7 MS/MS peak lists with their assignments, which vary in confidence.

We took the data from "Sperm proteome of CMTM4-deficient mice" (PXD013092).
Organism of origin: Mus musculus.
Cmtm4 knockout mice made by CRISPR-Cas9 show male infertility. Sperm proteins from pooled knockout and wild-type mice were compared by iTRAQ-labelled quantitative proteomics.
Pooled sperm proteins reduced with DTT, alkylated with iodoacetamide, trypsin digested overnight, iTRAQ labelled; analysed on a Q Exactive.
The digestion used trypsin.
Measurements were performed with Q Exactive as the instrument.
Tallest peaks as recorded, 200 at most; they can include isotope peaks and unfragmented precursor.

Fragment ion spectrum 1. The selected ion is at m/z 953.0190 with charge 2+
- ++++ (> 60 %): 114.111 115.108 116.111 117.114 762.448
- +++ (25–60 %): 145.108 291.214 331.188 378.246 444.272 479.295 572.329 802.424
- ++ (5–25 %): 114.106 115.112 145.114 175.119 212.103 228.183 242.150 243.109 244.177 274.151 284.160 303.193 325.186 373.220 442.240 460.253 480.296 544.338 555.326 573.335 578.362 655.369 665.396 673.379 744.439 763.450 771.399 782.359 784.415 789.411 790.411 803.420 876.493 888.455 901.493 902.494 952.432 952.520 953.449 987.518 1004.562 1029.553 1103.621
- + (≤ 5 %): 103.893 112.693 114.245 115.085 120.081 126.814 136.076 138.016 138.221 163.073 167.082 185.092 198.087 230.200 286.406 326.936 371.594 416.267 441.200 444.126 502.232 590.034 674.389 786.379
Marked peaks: y1 (291.214); y2 (378.246); y3 (479.295); y4 (578.362); y5 (665.396); y6 (762.448); y7 (876.493); y8 (1004.562); y9 (1103.621); b1 (331.188); b2 (444.272); b3 (572.329); b4 (673.379); b5 (802.424); b6 (901.493); b7 (1029.553); y6-H2O (744.439); y8-NH3 (987.518); b4-H2O (655.369); b5-H2O (784.415); a1 (303.193); a3 (544.338); internal PS-H2O (167.082); internal PS (185.092); internal NP (212.103); internal LQ (242.150); internal QN (243.109); internal PSV (284.160); intact tag (145.108); tag reporter (114.106); tag reporter (114.111); tag reporter (115.108); tag reporter (115.112); tag reporter (116.111); tag reporter (117.114); y3 isotope (480.296); b3 isotope (573.335); y6 isotope (763.450); b5 isotope (803.420); b6 isotope (902.494)
Putative IDs: {"(+144.10)-WLQTEVQNPSVTSK(+144.10)": "99%"}
Monoisotopic mass: 1904.0247 Da

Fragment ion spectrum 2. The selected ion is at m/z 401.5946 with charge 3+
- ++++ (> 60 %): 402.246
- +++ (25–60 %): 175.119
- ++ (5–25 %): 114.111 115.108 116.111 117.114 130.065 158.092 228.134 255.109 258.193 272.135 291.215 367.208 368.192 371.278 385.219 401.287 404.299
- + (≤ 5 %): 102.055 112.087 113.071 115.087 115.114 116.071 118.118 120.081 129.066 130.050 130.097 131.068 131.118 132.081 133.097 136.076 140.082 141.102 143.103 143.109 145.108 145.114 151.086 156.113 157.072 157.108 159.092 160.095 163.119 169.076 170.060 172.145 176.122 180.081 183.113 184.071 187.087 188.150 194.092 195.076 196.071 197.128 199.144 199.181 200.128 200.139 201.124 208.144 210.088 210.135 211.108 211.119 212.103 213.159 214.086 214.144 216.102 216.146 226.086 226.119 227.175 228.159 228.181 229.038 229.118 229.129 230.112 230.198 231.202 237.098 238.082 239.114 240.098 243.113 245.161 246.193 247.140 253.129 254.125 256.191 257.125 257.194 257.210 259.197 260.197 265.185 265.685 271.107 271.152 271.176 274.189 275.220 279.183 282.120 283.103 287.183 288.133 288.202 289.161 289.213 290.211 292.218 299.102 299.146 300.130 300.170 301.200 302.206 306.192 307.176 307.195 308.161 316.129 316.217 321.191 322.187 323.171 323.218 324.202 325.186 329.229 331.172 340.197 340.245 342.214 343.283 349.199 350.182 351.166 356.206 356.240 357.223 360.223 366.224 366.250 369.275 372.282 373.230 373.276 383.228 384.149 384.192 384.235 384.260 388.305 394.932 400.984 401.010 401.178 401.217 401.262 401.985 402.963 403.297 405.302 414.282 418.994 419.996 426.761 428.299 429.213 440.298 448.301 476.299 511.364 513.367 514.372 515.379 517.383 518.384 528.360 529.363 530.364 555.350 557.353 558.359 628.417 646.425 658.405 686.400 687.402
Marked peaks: y1 (291.215); y2 (404.299); y3 (517.383); y4 (646.425); y4+++ (216.146); b1 (258.193); b2 (371.278); b3 (557.353); b4 (686.400); y1-NH3 (274.189); y4-H2O (628.417); a1 (230.198); a2 (343.283); a3 (529.363); a4 (658.405); internal IWE (429.213); imm E (102.055); imm W (159.092); intact tag (145.108); tag reporter (114.111); tag reporter (115.108); tag reporter (115.114); tag reporter (116.111); tag reporter (117.114); tag reporter isotope (118.118); imm W isotope (160.095); a1 isotope (231.202); b1 isotope (259.197); y1 isotope (292.218); b2 isotope (372.282); y2 isotope (405.302); y3 isotope (518.384); a3 isotope (530.364); b3 isotope (558.359); b4 isotope (687.402)
Putative IDs: {"(+144.10)-IIWELIK(+144.10)": "50%", "(+144.10)-LIWEILK(+144.10)": "50%"}

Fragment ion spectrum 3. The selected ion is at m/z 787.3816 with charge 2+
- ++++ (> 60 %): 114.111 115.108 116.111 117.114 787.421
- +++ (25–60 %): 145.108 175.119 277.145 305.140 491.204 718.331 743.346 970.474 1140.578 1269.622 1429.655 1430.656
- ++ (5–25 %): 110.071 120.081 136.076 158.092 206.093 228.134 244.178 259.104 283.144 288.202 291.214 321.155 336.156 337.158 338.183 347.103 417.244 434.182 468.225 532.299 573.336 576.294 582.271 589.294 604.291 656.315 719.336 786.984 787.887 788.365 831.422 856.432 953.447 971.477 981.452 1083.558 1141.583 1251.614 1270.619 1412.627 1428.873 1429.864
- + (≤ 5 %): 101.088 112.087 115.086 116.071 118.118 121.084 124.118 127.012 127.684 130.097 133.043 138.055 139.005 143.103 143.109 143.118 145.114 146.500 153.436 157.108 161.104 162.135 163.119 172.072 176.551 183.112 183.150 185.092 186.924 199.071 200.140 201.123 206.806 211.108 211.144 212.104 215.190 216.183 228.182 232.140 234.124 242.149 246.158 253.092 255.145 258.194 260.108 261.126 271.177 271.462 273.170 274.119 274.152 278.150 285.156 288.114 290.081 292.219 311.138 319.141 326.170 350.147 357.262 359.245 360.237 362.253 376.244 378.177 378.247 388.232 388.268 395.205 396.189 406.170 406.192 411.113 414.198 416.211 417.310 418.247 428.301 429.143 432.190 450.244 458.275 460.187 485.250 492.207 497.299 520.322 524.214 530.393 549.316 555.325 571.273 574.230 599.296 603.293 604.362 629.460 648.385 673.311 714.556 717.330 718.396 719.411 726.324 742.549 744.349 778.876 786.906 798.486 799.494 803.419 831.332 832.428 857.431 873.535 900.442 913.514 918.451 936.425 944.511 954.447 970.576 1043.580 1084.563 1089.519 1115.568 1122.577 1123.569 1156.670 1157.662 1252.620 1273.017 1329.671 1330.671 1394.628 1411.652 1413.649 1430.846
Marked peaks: y1 (175.119); y2 (338.183); y3 (485.250); y4 (599.296); y5 (656.315); y6 (743.346); y7 (856.432); y8 (970.474); y9 (1083.558); y10 (1140.578); y11 (1269.622); b1 (305.140); b2 (434.182); b3 (491.204); b4 (604.291); b5 (718.331); b6 (831.422); b7 (918.451); b9 (1089.519); y1-H2O (157.108); y1-NH3 (158.092); y2-NH3 (321.155); y3-NH3 (468.225); y4-NH3 (582.271); y6-NH3 (726.324); y8-NH3 (953.447); y10-H2O (1122.577); y11-H2O (1251.614); b7-H2O (900.442); a1 (277.145); a2 (406.192); a4 (576.294); a6 (803.419); internal GN (172.072); internal IS-H2O (183.112); internal IN-CO (200.140); internal IS (201.123); internal IN (228.134); internal SGN (259.104); internal FY-CO (283.144); internal GIN (285.156); internal FY (311.138); internal GNF (319.141); internal SGNF (406.170); internal EGIN (414.198); imm R-NH3 (112.087); imm F (120.081); imm C(cam) (133.043); imm Y (136.076); intact tag (145.108); tag reporter (114.111); tag reporter (115.108); tag reporter (116.111); tag reporter (117.114); tag reporter isotope (118.118); imm F isotope (121.084); internal SGN isotope (260.108); a1 isotope (278.150); b3 isotope (492.207); b5 isotope (719.336); y6 isotope (744.349); b6 isotope (832.428); y7 isotope (857.431); y8-NH3 isotope (954.447); y8 isotope (971.477); y9 isotope (1084.563); y10 isotope (1141.583); y11-H2O isotope (1252.620); y11 isotope (1270.619)
Putative IDs: {"(+144.10)-C(+57.02)EGINISGNFYR": "99%"}
Monoisotopic mass: 1572.7477 Da

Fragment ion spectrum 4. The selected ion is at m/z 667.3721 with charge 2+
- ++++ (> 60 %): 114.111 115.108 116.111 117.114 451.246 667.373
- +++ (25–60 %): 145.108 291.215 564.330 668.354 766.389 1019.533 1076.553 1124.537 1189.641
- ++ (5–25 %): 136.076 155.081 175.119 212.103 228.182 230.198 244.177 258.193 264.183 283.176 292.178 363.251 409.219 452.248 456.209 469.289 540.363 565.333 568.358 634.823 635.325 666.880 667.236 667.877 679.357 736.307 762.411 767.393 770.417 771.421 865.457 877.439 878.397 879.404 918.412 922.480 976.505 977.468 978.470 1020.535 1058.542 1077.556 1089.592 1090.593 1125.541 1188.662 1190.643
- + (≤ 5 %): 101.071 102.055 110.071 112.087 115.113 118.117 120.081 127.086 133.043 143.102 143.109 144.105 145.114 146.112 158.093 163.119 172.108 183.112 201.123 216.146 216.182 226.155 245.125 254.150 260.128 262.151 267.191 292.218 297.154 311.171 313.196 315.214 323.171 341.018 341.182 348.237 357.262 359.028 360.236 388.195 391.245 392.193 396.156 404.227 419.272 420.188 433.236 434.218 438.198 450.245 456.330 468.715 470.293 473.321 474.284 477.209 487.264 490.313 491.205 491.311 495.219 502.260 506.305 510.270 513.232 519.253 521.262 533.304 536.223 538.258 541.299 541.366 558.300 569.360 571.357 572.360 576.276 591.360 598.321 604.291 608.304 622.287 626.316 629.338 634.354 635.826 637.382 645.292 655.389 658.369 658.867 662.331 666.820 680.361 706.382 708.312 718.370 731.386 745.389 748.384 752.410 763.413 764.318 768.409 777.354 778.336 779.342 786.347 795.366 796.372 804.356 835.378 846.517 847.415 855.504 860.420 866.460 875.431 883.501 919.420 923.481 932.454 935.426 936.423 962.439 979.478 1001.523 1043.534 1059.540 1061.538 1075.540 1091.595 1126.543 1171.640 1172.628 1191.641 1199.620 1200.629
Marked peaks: y1 (291.215); y2 (451.246); y3 (564.330); y4 (679.357); y5 (766.389); y6 (865.457); y6++ (433.236); y7 (922.480); y8 (1019.533); y8++ (510.270); y9 (1076.553); b1 (258.193); b2 (315.214); b4 (469.289); b5 (568.358); b6 (655.389); b7 (770.417); b8 (883.501); b9 (1043.534); y2-NH3 (434.218); y4-NH3 (662.331); y5-H2O (748.384); y8-H2O (1001.523); y9-H2O (1058.542); b6-H2O (637.382); b7-H2O (752.410); a1 (230.198); a5 (540.363); a8 (855.504); p-H2O++ (658.369); p++ (667.373); internal GP-CO (127.086); internal GP (155.081); internal GPG (212.103); internal PGV (254.150); internal GPGV (311.171); internal PGVS (341.182); internal PGVSD (456.209); imm C(cam) (133.043); intact tag (145.108); tag reporter (114.111); tag reporter (115.108); tag reporter (115.113); tag reporter (116.111); tag reporter (117.114); tag reporter isotope (118.117); intact tag isotope (146.112); y1 isotope (292.218); y2 isotope (452.248); b4 isotope (470.293); a5 isotope (541.366); y3 isotope (565.333); b5 isotope (569.360); p-H2O++ isotope (658.867); p++ isotope (667.877); y4 isotope (680.361); y5 isotope (767.393); b7 isotope (771.421); y6 isotope (866.460); y7 isotope (923.481); y8 isotope (1020.535); y9-H2O isotope (1059.540); y9 isotope (1077.556)
Putative IDs: {"(+144.10)-LGPGVSDIC(+57.02)K(+144.10)": "99%"}
Monoisotopic mass: 1332.7315 Da

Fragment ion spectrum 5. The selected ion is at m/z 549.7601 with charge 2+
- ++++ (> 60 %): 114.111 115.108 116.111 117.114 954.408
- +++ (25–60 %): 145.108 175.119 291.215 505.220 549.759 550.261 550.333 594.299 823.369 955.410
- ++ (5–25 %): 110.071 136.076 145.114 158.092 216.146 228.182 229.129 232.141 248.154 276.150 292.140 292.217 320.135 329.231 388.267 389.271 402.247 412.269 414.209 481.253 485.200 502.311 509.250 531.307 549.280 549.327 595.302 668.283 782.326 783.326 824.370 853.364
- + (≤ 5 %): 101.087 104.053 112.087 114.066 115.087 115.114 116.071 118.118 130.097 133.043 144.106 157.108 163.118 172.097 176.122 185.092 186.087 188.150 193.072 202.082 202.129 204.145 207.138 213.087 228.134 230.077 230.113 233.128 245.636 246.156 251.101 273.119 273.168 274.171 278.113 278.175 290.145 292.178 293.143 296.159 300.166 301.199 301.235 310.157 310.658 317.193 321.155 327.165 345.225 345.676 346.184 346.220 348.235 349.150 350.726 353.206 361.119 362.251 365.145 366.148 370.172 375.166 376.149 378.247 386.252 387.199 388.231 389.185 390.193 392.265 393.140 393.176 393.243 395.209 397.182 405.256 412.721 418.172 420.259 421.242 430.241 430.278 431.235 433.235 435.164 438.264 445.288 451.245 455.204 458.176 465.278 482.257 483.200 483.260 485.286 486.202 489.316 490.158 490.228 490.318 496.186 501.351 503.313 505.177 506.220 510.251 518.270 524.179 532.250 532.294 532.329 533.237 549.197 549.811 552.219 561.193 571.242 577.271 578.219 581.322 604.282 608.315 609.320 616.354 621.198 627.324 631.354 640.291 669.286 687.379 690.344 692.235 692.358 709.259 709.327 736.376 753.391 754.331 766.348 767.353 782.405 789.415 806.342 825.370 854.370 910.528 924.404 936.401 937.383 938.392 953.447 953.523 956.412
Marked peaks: y1 (175.119); y2 (246.156); y3 (317.193); y4 (431.235); y5 (594.299); y6 (709.327); y7 (766.348); y8 (823.369); b1 (276.150); b3 (390.193); b4 (505.220); b5 (668.283); b6 (782.326); b7 (853.364); b8 (924.404); y1-H2O (157.108); y1-NH3 (158.092); y2-NH3 (229.129); y3-NH3 (300.166); y4-NH3 (414.209); y5-NH3 (577.271); y7-NH3++ (375.166); y8-NH3 (806.342); a1 (248.154); a5 (640.291); a6 (754.331); a7 (825.370); p++ (549.759); internal GGD (230.077); internal YNA (349.150); internal DYN (393.140); imm M (104.053); imm R-NH3 (112.087); imm Y (136.076); intact tag (145.108); tag reporter (114.111); tag reporter (115.108); tag reporter (115.114); tag reporter (116.111); tag reporter (117.114); tag reporter isotope (118.118); y1 isotope (176.122); b4 isotope (506.220); y5 isotope (595.302); b5 isotope (669.286); y7 isotope (767.353); b6 isotope (783.326); y8 isotope (824.370); b7 isotope (854.370)
Putative IDs: {"(+144.10)-MGGDYNAAR": "99%"}
Monoisotopic mass: 1097.5046 Da

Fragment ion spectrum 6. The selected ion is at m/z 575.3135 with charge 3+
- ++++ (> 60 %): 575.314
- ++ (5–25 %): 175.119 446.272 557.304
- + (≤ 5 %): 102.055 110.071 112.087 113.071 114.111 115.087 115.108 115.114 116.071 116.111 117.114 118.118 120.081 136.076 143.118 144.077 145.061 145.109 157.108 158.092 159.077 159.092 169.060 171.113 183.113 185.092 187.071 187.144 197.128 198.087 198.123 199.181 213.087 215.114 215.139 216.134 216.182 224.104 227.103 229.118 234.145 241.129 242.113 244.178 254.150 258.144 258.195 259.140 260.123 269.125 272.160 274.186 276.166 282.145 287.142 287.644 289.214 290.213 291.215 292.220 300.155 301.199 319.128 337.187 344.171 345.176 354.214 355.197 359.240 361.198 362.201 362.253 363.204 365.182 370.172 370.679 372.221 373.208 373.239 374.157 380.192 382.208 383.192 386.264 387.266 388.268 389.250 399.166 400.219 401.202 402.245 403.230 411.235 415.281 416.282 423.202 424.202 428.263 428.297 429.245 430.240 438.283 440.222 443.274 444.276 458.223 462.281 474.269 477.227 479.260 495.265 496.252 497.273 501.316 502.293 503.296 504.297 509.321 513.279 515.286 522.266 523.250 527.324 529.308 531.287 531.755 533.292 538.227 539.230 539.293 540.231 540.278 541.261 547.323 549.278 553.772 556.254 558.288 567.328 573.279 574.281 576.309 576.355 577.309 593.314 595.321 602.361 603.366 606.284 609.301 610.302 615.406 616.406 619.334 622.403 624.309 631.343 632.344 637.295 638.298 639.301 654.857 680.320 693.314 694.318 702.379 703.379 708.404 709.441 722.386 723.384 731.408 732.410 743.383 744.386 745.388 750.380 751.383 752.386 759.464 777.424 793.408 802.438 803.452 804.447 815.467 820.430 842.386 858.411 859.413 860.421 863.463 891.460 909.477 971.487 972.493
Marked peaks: y1 (175.119); y3 (403.230); y5 (631.343); y6 (702.379); y7 (815.467); b3 (496.252); b4 (595.321); b5 (708.404); b7 (909.477); y1-H2O (157.108); y1-NH3 (158.092); b6-H2O (777.424); a4 (567.328); p+++ (575.314); imm E (102.055); imm R-NH3 (112.087); imm Y (136.076); intact tag (145.109); tag reporter (114.111); tag reporter (115.108); tag reporter (115.114); tag reporter (116.111); tag reporter (117.114); tag reporter isotope (118.118); y5 isotope (632.344); y6 isotope (703.379)
Putative IDs: {"(+144.10)-STYVLSNLAEVVER": "90%"}
Monoisotopic mass: 1722.9274 Da

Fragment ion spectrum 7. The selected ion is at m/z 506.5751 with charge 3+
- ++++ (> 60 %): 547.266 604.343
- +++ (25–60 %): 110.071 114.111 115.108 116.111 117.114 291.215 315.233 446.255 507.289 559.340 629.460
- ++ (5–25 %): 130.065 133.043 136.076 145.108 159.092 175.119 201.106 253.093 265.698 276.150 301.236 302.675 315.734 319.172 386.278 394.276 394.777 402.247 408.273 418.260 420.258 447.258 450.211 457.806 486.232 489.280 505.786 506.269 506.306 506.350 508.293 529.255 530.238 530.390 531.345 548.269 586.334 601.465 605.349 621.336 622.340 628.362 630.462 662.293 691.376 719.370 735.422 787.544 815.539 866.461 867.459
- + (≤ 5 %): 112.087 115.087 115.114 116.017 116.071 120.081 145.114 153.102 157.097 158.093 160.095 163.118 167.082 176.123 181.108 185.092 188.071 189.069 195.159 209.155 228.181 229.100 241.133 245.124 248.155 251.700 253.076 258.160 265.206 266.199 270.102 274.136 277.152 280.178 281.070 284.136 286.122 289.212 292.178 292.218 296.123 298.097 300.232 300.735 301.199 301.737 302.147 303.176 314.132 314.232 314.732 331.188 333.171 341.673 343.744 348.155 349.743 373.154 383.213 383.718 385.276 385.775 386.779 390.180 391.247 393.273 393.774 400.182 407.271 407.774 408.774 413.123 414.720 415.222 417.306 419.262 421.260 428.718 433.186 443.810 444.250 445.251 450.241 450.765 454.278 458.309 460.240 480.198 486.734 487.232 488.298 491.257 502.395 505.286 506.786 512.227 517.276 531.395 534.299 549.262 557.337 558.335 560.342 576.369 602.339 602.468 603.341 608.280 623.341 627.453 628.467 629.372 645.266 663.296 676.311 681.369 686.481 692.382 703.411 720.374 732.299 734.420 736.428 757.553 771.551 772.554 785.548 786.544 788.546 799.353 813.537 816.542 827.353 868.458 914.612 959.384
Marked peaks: y1 (175.119); y3 (319.172); y4 (450.211); y5 (547.266); y5++ (274.136); y6 (662.293); y7 (799.353); y7++ (400.182); y8 (959.384); y8++ (480.198); b1 (276.150); b2 (333.171); b3 (446.255); b4 (559.340); b5 (719.370); b6++ (428.718); b7++ (486.232); y1-NH3 (158.093); y2-NH3 (245.124); y3-NH3 (302.147); y4-NH3 (433.186); y5-H2O (529.255); y5-NH3 (530.238); y6-NH3 (645.266); a1 (248.155); a3 (418.260); a4 (531.345); a5 (691.376); internal PMG (286.122); internal PMGS (373.154); internal C(+57.02)HD (413.123); imm H (110.071); imm R-NH3 (112.087); imm C(cam) (133.043); intact tag (145.108); tag reporter (114.111); tag reporter (115.108); tag reporter (115.114); tag reporter (116.111); tag reporter (117.114); y1 isotope (176.123); b1 isotope (277.152); a3 isotope (419.262); b3 isotope (447.258); b7++ isotope (486.734); y5 isotope (548.269); b4 isotope (560.342); y6 isotope (663.296); a5 isotope (692.382); b5 isotope (720.374)
Putative IDs: {"(+144.10)-MGLLC(+57.02)HDPMGSR": "99%"}
Monoisotopic mass: 1516.7071 Da